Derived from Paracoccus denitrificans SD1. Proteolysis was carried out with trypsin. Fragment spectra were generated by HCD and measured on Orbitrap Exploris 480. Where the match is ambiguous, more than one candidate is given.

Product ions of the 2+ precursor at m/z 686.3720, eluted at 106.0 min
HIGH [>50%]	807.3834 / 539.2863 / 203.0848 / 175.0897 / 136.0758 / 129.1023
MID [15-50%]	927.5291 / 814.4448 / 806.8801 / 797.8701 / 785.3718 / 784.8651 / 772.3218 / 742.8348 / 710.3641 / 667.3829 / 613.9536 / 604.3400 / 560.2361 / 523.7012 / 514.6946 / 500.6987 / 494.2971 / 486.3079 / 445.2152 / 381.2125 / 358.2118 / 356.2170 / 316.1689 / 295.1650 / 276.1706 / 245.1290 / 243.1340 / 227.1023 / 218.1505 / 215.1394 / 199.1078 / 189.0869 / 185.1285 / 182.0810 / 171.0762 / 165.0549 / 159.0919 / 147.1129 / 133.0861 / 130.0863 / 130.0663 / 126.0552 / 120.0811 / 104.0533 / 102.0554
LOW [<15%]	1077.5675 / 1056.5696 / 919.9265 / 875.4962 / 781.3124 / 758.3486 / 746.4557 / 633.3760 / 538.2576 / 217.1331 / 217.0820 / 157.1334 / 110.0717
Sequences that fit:
- MALELFKPFIY: near certain, 99%
Mods: none; Formula: C69H102N12O15S; Explained intensity: 38%; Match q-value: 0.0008; Protein match: DNA-directed RNA polymerase subunit beta' (rpoC, A1B017); Protein positions: 375-385; Species: Paracoccus denitrificans; Measured neutral mass: 1370.729 Da; Termini: one end was not made by the enzyme
Peak identities: 102.0554 is imm. E | 104.0533 is imm. M | 120.0811 is imm. F | 136.0758 is imm. Y | 175.0897 is a2 | 182.0810 is y1 | 203.0848 is b2 | 295.1650 is y2 | 316.1689 is b3 | 356.2170 is internal-LEL | 358.2118 is internal-PFI | 445.2152 is b4 | 486.3079 is internal-LFKP | 539.2863 is y4 | 667.3829 is y5 | 814.4448 is y6 | 927.5291 is y7 | 1056.5696 is y8 | 1077.5675 is b9